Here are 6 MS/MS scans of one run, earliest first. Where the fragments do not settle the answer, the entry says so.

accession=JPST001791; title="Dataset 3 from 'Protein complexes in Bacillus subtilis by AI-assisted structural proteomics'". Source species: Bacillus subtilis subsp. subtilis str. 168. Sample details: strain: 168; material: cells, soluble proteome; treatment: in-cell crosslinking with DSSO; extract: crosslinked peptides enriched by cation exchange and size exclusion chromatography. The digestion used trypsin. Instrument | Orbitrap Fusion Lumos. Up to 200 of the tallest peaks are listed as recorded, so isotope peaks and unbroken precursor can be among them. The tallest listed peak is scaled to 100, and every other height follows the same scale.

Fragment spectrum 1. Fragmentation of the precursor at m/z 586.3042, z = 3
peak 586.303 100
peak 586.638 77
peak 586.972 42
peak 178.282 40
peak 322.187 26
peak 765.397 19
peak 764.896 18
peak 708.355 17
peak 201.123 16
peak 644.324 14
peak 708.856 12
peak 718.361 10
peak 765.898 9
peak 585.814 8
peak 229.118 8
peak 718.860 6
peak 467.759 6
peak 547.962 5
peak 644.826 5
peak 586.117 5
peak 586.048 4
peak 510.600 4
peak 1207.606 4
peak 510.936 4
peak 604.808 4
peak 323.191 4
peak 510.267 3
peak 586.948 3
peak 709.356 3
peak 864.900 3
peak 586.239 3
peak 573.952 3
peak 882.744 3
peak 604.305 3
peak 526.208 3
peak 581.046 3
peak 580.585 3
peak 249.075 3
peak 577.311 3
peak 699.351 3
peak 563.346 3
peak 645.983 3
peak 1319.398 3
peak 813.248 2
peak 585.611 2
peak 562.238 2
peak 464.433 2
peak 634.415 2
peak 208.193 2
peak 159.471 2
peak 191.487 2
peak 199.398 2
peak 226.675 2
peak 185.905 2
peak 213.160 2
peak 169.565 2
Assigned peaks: 322.187: y2 | 467.759: y7(2+) | 644.324: y10(2+) | 764.896: y12(2+) | 510.267: y12(3+) | 547.962: y13(3+) | 229.118: b2 | 1207.606: b10 | 604.305: b10(2+) | 718.361: b12(2+) | 699.351: y11-H2O(2+) | 201.123: a2 | 586.303: p(3+) | 213.160: int VI | 323.191: y2 M+1 | 510.600: y12(3+) M+1 | 510.936: y12(3+) M+2 | 586.638: p(3+) M+1 | 586.972: p(3+) M+2 | 604.808: b10(2+) M+1 | 644.826: y10(2+) M+1 | 718.860: b12(2+) M+1 | 765.397: y12(2+) M+1 | 765.898: y12(2+) M+2
What it could be:
  DILQTHDREVIDFR, 90%
Monoisotopic mass: 1755.8904 Da; Precursor error: +0.2 ppm; Cleavages seen: 6 of 13

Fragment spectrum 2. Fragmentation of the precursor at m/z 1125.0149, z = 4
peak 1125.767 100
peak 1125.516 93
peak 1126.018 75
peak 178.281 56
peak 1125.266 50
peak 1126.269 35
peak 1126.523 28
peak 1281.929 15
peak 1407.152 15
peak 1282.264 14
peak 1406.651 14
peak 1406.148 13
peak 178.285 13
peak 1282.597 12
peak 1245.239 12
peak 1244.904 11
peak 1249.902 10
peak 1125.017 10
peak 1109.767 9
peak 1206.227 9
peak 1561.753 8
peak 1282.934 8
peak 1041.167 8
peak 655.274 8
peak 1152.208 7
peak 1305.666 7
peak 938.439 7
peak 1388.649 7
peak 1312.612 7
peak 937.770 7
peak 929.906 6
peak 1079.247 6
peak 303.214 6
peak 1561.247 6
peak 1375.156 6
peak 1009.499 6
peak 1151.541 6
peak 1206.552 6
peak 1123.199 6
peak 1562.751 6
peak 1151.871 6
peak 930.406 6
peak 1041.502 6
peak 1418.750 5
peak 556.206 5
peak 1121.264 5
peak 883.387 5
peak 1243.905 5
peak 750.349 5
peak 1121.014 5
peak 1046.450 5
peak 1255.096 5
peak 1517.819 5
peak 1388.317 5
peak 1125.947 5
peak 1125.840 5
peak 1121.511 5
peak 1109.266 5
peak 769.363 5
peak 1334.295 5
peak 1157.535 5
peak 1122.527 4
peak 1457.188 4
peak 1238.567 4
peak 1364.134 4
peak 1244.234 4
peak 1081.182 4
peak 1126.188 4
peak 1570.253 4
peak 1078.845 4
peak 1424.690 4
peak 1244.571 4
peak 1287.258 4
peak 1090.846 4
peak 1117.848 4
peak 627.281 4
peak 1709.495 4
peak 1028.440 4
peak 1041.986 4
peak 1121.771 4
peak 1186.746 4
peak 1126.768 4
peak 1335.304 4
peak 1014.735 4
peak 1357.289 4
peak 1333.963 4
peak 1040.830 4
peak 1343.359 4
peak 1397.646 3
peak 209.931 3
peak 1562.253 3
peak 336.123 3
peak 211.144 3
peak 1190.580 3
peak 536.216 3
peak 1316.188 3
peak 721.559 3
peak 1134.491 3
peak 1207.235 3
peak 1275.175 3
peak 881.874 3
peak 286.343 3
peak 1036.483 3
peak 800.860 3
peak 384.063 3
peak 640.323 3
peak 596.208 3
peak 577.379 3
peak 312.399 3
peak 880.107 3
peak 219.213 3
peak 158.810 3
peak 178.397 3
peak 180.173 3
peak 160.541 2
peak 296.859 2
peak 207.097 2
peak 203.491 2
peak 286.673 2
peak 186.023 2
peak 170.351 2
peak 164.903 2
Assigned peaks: 303.214: y2 | 640.323: y17(3+) | 1406.148: y25(2+) | 937.770: y25(3+) | 1040.830: y28(3+) | 1243.905: y33(3+) | 336.123: b3 | 556.206: b5 | 655.274: b6 | 883.387: b8 | 1046.450: b9 | 1397.646: y25-NH3(2+) | 750.349: b7-H2O | 1028.440: b9-H2O | 627.281: a6 | 1125.017: p(4+) | 1041.167: y28(3+) M+1 | 1041.502: y28(3+) M+2 | 1125.266: p(4+) M+1 | 1125.516: p(4+) M+2 | 1125.767: p(4+) M+3 | 1244.234: y33(3+) M+1 | 1244.571: y33(3+) M+2 | 1244.904: y33(3+) M+3 | 1406.651: y25(2+) M+1 | 1407.152: y25(2+) M+2
What it could be:
  TSM(+15.99)YGVLDYSDEPLVSTDYNTNPHSAVIDGLTTMVM(+15.99)EDRK, 45%
  TSM(+15.99)YGVLDYSDEPLVSTDYNTNPHSAVIDGLTTM(+15.99)VMEDRK, 45%
The doubt is over which residue is modified.

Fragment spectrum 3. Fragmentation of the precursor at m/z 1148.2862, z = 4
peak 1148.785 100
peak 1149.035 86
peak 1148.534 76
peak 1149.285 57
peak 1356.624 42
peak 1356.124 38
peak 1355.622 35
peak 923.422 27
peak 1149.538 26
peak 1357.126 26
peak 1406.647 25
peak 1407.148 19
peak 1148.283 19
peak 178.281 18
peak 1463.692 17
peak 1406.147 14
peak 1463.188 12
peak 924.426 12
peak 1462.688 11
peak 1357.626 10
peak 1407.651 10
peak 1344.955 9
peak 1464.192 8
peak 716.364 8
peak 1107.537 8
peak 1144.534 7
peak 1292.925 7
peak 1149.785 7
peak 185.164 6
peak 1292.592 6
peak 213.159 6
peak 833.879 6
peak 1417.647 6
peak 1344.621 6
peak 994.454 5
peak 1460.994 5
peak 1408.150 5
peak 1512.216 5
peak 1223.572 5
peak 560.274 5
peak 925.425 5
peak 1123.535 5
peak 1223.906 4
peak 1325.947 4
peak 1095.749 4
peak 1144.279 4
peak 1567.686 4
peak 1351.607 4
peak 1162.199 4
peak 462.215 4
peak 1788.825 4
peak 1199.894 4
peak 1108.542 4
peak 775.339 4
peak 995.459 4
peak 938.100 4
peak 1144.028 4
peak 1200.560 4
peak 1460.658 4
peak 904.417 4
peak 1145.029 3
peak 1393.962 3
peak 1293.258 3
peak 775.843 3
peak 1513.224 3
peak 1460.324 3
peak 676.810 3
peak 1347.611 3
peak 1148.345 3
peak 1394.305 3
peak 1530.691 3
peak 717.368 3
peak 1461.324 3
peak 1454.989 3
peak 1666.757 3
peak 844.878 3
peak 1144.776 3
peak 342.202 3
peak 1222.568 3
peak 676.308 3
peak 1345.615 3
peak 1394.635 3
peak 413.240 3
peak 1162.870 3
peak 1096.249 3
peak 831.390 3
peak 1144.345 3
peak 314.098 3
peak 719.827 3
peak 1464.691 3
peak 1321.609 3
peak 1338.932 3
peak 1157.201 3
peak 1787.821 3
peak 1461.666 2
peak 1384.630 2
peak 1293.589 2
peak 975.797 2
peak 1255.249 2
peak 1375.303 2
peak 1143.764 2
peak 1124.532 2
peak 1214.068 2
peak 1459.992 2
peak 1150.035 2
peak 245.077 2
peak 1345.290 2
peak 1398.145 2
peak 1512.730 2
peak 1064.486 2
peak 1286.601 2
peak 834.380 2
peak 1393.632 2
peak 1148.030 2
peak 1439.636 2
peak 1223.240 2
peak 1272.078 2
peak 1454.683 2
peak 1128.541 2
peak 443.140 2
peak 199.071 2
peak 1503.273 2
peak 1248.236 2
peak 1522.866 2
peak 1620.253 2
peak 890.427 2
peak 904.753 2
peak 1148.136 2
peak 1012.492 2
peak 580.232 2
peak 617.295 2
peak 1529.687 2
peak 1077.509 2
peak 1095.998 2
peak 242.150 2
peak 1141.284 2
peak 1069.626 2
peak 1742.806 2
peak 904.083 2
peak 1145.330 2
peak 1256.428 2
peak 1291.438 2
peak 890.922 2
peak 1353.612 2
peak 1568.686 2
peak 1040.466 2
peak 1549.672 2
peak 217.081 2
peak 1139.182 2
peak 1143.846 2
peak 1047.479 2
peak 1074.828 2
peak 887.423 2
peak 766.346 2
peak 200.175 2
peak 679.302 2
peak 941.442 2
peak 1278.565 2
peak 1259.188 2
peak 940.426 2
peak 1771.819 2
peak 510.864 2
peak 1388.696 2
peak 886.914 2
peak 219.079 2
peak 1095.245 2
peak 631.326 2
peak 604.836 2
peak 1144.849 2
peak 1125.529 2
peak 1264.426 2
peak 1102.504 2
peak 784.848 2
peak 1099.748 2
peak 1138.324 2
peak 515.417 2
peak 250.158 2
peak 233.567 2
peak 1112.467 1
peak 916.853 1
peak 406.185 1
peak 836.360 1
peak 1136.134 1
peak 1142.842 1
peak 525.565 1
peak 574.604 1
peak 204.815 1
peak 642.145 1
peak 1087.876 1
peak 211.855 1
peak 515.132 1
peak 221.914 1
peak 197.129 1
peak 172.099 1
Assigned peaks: 406.185: y3 | 580.232: y4 | 679.302: y5 | 923.422: y7 | 462.215: y7(2+) | 1123.535: y9 | 1286.601: y10 | 1529.687: y12 | 1771.819: y14 | 1214.068: y19(2+) | 1355.622: y22(2+) | 904.083: y22(3+) | 1406.147: y23(2+) | 1462.688: y24(2+) | 1512.216: y25(2+) | 1620.253: y27(2+) | 1459.992: y37(3+) | 1095.245: y37(4+) | 213.159: b2 | 342.202: b3 | 413.240: b4 | 560.274: b5 | 617.295: b6 | 716.364: b7 | 831.390: b8 | 994.454: b9 | 1107.537: b10 | 1222.568: b11 | 1351.607: b12 | 1567.686: b14 | 1666.757: b15 | 1353.612: b24(2+) | 1223.240: b32(3+) | 1549.672: b14-H2O | 185.164: a2 | 1144.028: p-NH3(4+) | 1148.283: p(4+) | 197.129: int VP | 199.071: int ES-H2O | 217.081: int ES | 219.079: int AM[+15.9949] | 245.077: int DE | 717.368: b7 M+1 | 904.417: y22(3+) M+1 | 904.753: y22(3+) M+2 | 924.426: y7 M+1 | 925.425: y7 M+2 | 995.459: b9 M+1 | 1108.542: b10 M+1 | 1124.532: y9 M+1 | 1125.529: y9 M+2 | 1144.279: p-NH3(4+) M+1 | 1144.534: p-NH3(4+) M+2 | 1144.776: p-NH3(4+) M+3 | 1148.534: p(4+) M+1 | 1148.785: p(4+) M+2 | 1149.035: p(4+) M+3 | 1223.572: b32(3+) M+1 | 1223.906: b32(3+) M+2 | 1356.124: y22(2+) M+1 | 1356.624: y22(2+) M+2 | 1357.126: y22(2+) M+3 | 1406.647: y23(2+) M+1 | 1407.148: y23(2+) M+2 | 1407.651: y23(2+) M+3 | 1460.324: y37(3+) M+1 | 1460.658: y37(3+) M+2 | 1460.994: y37(3+) M+3 | 1463.188: y24(2+) M+1 | 1463.692: y24(2+) M+2 | 1464.192: y24(2+) M+3 | 1512.730: y25(2+) M+1 | 1513.224: y25(2+) M+2 | 1530.691: y12 M+1 | 1568.686: b14 M+1
What it could be:
  VLEAM[+15.9949]GVDYIDESEVLTPADEEFHLNKNEYTVPFVC[+71.0371]GC[+71.0371]R, 90%

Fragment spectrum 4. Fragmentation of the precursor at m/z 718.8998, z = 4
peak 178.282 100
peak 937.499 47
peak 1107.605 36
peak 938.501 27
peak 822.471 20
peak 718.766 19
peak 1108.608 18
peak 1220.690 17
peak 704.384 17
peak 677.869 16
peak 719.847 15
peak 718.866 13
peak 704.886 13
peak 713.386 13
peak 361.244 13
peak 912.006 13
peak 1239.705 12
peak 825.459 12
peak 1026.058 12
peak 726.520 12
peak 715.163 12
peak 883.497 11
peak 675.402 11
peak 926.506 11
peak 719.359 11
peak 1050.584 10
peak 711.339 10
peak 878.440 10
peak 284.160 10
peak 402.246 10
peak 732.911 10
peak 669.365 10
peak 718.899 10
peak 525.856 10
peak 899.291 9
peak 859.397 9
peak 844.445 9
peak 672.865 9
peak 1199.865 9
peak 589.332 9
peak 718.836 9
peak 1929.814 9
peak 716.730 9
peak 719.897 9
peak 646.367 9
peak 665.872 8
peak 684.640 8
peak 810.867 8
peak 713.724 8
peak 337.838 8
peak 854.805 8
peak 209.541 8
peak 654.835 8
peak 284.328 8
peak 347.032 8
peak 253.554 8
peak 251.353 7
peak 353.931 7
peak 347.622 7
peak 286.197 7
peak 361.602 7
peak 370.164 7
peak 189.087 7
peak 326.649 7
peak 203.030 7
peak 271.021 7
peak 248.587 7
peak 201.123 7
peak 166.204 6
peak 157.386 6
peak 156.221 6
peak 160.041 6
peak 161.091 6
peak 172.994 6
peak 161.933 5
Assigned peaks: 361.244: y3 | 675.402: y6 | 822.471: y7 | 937.499: y8 | 1050.584: y9 | 1107.605: y10 | 1220.690: y11 | 189.087: b2 | 677.869: b13(2+) | 713.386: b14(2+) | 883.497: b17(2+) | 912.006: b18(2+) | 1026.058: b20(2+) | 665.872: y12-H2O(2+) | 284.160: b3-H2O | 704.384: b14-H2O(2+) | 161.091: a2 | 718.899: p(4+) | 704.886: b14-H2O(2+) M+1 | 938.501: y8 M+1 | 1108.608: y10 M+1
What it could be:
  STLSGIRPEIAQTAVQLGIDFSNITIK, 90%
Monoisotopic mass: 2871.5706 Da; Precursor error: -0.2 ppm; Cleavages seen: 10 of 26

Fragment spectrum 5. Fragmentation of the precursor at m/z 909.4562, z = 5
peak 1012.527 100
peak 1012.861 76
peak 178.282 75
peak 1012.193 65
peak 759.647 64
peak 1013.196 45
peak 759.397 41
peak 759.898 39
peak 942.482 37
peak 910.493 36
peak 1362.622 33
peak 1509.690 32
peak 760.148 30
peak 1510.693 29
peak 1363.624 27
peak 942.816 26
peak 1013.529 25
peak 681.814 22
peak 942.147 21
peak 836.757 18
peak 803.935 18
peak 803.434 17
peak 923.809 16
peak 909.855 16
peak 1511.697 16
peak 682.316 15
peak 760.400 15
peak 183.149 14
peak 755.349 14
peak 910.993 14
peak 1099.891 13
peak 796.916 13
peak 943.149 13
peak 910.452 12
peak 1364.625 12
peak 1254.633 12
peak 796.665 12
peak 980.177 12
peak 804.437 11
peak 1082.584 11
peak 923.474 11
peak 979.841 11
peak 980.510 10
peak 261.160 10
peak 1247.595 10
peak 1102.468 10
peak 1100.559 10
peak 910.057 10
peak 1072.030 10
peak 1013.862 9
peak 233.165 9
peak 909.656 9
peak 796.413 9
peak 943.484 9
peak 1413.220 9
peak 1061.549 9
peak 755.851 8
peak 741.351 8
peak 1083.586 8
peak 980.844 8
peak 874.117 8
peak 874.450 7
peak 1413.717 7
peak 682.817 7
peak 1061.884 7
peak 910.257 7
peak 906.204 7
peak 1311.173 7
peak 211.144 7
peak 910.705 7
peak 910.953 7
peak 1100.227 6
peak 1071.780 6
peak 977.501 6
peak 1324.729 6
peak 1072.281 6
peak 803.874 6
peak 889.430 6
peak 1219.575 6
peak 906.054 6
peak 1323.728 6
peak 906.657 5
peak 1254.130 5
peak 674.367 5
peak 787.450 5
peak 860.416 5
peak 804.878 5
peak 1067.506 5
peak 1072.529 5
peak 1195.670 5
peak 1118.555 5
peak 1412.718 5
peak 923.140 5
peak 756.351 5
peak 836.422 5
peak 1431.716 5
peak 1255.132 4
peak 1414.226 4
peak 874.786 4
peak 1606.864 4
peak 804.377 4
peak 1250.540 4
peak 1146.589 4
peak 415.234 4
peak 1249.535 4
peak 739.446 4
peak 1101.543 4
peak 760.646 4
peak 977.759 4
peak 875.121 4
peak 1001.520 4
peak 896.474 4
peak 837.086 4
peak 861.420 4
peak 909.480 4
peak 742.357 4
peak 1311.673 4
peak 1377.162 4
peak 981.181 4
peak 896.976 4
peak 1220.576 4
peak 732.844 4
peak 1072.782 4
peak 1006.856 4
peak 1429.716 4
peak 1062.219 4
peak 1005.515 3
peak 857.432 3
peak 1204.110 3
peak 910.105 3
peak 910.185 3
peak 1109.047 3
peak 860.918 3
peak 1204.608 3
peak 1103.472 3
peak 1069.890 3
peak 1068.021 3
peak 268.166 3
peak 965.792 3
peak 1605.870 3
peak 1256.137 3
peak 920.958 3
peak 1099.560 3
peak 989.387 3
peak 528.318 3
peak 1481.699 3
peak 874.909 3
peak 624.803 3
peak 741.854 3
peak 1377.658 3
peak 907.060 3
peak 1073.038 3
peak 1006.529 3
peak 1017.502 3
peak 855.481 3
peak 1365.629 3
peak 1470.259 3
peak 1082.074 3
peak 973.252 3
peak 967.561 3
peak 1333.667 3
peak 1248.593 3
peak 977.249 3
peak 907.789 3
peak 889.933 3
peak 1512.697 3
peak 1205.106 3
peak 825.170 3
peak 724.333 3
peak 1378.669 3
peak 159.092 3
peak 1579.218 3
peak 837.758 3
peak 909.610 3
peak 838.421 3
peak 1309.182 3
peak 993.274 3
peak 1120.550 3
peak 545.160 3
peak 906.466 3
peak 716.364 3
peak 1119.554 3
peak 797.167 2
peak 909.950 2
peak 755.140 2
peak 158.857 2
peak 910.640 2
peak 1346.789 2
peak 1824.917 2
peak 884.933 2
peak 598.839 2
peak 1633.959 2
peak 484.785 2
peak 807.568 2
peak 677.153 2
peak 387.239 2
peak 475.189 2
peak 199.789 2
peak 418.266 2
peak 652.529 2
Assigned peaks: 418.266: y4 | 739.446: y7 | 967.561: y9 | 1082.584: y10 | 1195.670: y11 | 1323.728: y13 | 1605.870: y16 | 803.434: y16(2+) | 896.474: y17(2+) | 1254.130: y23(2+) | 836.422: y23(3+) | 874.117: y24(3+) | 923.140: y25(3+) | 1412.718: y26(2+) | 942.147: y26(3+) | 979.841: y27(3+) | 1012.193: y28(3+) | 1099.560: y30(3+) | 261.160: b2 | 674.367: b5 | 787.450: b6 | 1017.502: b8 | 1118.555: b9 | 1247.595: b10 | 1362.622: b11 | 681.814: b11(2+) | 1509.690: b12 | 755.349: b12(2+) | 803.874: b13(2+) | 860.416: b14(2+) | 233.165: a2 | 1481.699: a12 | 906.054: p-NH3(5+) | 183.149: int PI-CO | 211.144: int PI | 268.166: int PIG | 415.234: int FPIG | 528.318: int PIGFL | 159.092: imm W | 682.316: b11(2+) M+1 | 682.817: b11(2+) M+2 | 755.851: b12(2+) M+1 | 756.351: b12(2+) M+2 | 803.935: y16(2+) M+1 | 804.377: b13(2+) M+1 | 804.437: y16(2+) M+2 | 804.878: b13(2+) M+2 | 860.918: b14(2+) M+1 | 861.420: b14(2+) M+2 | 874.450: y24(3+) M+1 | 874.786: y24(3+) M+2 | 875.121: y24(3+) M+3 | 896.976: y17(2+) M+1 | 923.474: y25(3+) M+1 | 923.809: y25(3+) M+2 | 942.482: y26(3+) M+1 | 942.816: y26(3+) M+2 | 943.149: y26(3+) M+3 | 980.177: y27(3+) M+1 | 980.510: y27(3+) M+2 | 980.844: y27(3+) M+3 | 1012.527: y28(3+) M+1 | 1012.861: y28(3+) M+2 | 1013.196: y28(3+) M+3 | 1083.586: y10 M+1 | 1119.554: b9 M+1 | 1120.550: b9 M+2 | 1248.593: b10 M+1 | 1254.633: y23(2+) M+1 | 1255.132: y23(2+) M+2 | 1324.729: y13 M+1 | 1363.624: b11 M+1 | 1364.625: b11 M+2 | 1365.629: b11 M+3 | 1413.220: y26(2+) M+1 | 1413.717: y26(2+) M+2 | 1414.226: y26(2+) M+3 | 1510.693: b12 M+1 | 1511.697: b12 M+2 | 1512.697: b12 M+3 | 1606.864: y16 M+1
What it could be:
  IFIYHIDDTEDFPIGFLTDEDRVWPGQGAIDLDAHLSALK, 99%
Monoisotopic mass: 4542.2383 Da; Precursor error: +1.4 ppm; Cleavages seen: 21 of 39

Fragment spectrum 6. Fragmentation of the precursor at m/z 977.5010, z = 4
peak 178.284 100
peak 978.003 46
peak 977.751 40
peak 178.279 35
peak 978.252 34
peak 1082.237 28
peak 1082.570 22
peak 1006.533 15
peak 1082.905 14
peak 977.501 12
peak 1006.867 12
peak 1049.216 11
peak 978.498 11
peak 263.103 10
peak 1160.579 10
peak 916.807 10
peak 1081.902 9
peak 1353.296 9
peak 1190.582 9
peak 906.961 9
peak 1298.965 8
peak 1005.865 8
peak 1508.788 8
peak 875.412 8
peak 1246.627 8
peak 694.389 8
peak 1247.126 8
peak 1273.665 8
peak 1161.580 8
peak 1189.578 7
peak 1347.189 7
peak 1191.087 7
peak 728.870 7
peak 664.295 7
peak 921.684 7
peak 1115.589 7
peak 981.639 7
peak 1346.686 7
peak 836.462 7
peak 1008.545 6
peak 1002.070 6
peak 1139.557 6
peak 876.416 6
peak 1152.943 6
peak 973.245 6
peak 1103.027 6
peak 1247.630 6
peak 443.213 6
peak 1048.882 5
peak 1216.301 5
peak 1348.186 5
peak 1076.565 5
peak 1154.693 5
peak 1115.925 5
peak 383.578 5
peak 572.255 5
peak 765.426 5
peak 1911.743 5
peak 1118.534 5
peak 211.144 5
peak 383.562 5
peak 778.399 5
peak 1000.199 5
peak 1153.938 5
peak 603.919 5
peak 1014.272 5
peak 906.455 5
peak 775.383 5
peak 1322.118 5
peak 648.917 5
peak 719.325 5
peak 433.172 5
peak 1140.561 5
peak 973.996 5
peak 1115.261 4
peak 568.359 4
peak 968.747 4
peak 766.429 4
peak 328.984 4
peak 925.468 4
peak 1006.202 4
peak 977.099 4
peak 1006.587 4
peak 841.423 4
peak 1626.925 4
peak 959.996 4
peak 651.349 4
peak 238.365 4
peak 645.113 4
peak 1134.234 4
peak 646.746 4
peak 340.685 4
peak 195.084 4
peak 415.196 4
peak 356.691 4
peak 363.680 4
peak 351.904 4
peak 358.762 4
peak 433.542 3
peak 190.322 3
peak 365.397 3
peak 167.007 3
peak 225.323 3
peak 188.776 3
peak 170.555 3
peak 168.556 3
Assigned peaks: 775.383: y7 | 1160.579: y11 | 1273.665: y12 | 1139.557: y21(2+) | 1246.627: y23(2+) | 1346.686: y25(2+) | 1005.865: y28(3+) | 1048.882: y29(3+) | 1081.902: y30(3+) | 1152.943: y32(3+) | 263.103: b2 | 664.295: b6 | 433.172: b4-H2O | 973.245: p-NH3(4+) | 977.501: p(4+) | 977.751: p(4+) M+1 | 978.003: p(4+) M+2 | 978.252: p(4+) M+3 | 1006.202: y28(3+) M+1 | 1049.216: y29(3+) M+1 | 1082.237: y30(3+) M+1 | 1082.570: y30(3+) M+2 | 1082.905: y30(3+) M+3 | 1161.580: y11 M+1 | 1247.126: y23(2+) M+1 | 1247.630: y23(2+) M+2 | 1347.189: y25(2+) M+1
What it could be:
  FDSTNVVEPLLTVITSIGHDHMNILGNTIEEIAGEK, 90%
Monoisotopic mass: 3905.9721 Da; Precursor error: +0.7 ppm; Cleavages seen: 11 of 35